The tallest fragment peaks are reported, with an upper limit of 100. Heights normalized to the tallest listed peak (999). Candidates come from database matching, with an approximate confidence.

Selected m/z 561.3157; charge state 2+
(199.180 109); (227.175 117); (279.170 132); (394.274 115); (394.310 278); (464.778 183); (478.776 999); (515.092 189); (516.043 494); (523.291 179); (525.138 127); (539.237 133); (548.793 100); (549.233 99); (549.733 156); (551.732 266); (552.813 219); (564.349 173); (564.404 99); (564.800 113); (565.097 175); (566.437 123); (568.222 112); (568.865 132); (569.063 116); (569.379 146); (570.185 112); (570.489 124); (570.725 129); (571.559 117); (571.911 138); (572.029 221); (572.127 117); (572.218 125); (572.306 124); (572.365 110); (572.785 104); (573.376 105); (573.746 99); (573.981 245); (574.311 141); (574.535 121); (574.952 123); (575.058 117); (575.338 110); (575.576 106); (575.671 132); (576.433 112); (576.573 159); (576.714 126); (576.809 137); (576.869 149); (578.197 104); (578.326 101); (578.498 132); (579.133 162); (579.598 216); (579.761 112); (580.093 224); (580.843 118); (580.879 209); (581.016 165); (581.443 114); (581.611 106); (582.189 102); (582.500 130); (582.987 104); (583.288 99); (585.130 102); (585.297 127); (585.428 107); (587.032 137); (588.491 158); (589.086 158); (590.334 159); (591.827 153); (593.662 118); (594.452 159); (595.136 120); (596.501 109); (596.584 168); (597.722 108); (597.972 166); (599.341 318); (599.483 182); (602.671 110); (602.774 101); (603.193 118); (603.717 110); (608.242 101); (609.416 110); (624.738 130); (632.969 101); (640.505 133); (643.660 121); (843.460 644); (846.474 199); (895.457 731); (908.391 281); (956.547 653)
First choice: ILKEDPFLF, probable
PTMs: none; Molecular formula: C56H84N10O14; Error: -0.0 ppm; Share of listed intensity explained: 23%; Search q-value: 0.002; Source protein: Metastasis-associated in colon cancer protein 1 (MACC1, Q6ZN28); Residues: 95-103; Observed mass: 1120.617 Da
Identified fragments: a2 (199.180); b2 (227.175); y2 (279.170); b8^2 (478.776); y4 (523.291); b5 (599.341); b7 (843.460); y7 (895.457); b8 (956.547)

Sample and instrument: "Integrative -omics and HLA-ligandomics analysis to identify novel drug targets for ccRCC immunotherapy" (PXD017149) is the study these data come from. The biological source of the sample is Homo sapiens. Sample conditions: material: tumor tissue; clinical group: clear cell renal cell carcinoma; extract: HLA class I peptides (W6/32 immunoprecipitation). The samples were not digested with a protease. Which instrument and fragmentation? LTQ Orbitrap and CID.